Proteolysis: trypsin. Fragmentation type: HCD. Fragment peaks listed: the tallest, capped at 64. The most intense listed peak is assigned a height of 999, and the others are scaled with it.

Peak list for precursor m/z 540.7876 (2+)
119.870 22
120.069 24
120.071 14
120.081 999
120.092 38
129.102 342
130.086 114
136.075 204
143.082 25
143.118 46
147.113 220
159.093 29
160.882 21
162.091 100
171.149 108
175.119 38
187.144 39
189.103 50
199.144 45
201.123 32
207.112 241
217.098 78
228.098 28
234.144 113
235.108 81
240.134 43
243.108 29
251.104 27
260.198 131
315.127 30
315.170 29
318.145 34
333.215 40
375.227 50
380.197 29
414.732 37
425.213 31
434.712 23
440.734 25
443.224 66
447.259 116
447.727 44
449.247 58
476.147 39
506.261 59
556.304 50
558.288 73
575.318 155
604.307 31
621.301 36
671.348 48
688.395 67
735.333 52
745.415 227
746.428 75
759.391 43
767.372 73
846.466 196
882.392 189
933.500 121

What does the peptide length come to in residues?
A total of 10 residues.

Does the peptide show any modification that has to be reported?
The answer is no.

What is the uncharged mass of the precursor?
First m/z − 1.00728, then × 2: 1079.561 Da.

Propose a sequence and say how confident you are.
FSTGIQNVSK (confidence 99%)

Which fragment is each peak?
{"y1+": 147.113, "y2+": 234.144, "y3+": 333.215, "y4+": 447.259, "y5+": 575.318, "y6+": 688.395, "y7+": 745.415, "y8+": 846.466, "y9+": 933.500, "b2+": 235.108, "b5+": 506.261, "y1-H2O+": 129.102, "y1-NH3+": 130.086, "y5-NH3+": 558.288, "y8-H2O++": 414.732, "b2-H2O+": 217.098, "b3-H2O+": 318.145, "a2+": 207.112, "internal-QN": 243.108, "Imm-F": 120.081}

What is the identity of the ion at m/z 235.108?
mz=235.108; ion=b2+; description=the first 2 residues (FS), charge 1+

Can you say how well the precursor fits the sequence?
A theoretical m/z of 540.7878 puts the error at -0.4 ppm.

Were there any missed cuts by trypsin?
Missed sites: 0.